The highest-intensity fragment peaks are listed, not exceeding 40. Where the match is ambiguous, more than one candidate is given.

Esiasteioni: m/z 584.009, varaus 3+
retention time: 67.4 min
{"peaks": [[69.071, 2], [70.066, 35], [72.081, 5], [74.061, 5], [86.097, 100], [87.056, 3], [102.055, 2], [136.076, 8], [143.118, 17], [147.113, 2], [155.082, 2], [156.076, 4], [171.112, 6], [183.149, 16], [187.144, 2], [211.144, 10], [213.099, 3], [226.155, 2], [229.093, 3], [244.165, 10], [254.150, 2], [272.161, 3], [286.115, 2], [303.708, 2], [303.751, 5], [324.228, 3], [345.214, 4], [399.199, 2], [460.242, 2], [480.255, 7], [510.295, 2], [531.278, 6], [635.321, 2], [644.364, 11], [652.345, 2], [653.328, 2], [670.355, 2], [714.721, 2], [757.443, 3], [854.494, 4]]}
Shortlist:
1. GLTLNNGILPILADTPK	99%
Calculated mass: 1749.0036 Da
Matched intensity: 85%
Measured neutral mass: 1749.005 Da
Order not fixed by the main ion series: G1-L2, L4-G7
Marked peaks:
  70.066 imm. P
  74.061 y1²⁺
  86.097 imm. L/I
  87.056 imm. N
  143.118 a2
  147.113 y1
  171.112 b2
  183.149 internal LP-CO
  211.144 internal LP
  226.155 y2-H2O
  229.093 internal NN
  244.165 y2
  254.150 b3-H2O
  272.161 b3
  286.115 internal NNG
  324.228 internal ILP
  345.214 y3
  399.199 internal LNNG
  460.242 y4
  510.295 internal PILAD
  531.278 y5
  644.364 y6
  652.345 b7-H2O
  653.328 b7-NH3
  670.355 b7
  757.443 y7
  854.494 y8

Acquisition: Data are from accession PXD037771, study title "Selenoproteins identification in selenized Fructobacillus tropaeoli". The biological material was derived from Fructobacillus tropaeoli. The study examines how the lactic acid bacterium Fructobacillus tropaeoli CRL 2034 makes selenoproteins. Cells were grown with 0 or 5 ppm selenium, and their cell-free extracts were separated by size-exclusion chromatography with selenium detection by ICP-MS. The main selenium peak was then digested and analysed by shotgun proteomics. Experimental condition: strain: CRL 2034; material: cell-free extract; medium: MRSf; time: 24 h growth; extract: size-exclusion chromatography selenium peak fraction, trypsin digest. Digestion: trypsin. The peptide ions were fragmented by HCD; the mass spectrometer was Q Exactive HF.